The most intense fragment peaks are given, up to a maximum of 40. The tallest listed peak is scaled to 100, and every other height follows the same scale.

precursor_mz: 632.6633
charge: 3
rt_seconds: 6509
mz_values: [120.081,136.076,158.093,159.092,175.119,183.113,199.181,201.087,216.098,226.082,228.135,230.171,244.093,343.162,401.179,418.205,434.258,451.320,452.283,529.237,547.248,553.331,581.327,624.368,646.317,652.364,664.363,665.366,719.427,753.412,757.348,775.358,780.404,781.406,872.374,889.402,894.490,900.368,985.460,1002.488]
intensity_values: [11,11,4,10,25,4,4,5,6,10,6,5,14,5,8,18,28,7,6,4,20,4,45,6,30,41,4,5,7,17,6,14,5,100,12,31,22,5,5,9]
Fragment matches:
175.119: y1
418.205: y3
547.248: y4
646.317: y5
775.358: y6
889.402: y7
1002.488: y8
434.258: b1
581.327: b2
652.364: b3
781.406: b4
894.490: b5
158.093: y1-NH3
401.179: y3-NH3
529.237: y4-H2O
757.348: y6-H2O
872.374: y7-NH3
985.460: y8-NH3
553.331: a2
624.368: a3
753.412: a4
201.087: int AE
216.098: int NE-CO
226.082: int NE-H2O
228.135: int LN
244.093: int NE
343.162: int NEV
120.081: F immonium
Best hit: [+304.2071]-EFAELLNEVENER
How sure: 0.99
PTMs: a TMTpro tag on the N-terminus; Chemical formula: C76[13C]7H131N19[15N]2O29; Precursor error: +4.4 ppm; Intensity explained: 87%; Bond coverage: 11 of 12; Protein match: Oligophrenin-1 (Ophn1, P0CAX5); Species: Rattus norvegicus; Neutral mass: 1894.968 Da

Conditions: Sample organism: Rattus norvegicus. Experimental condition: material: whole brain. The digesting enzyme was trypsin. Fragmentation: HCD; instrument: Orbitrap Fusion.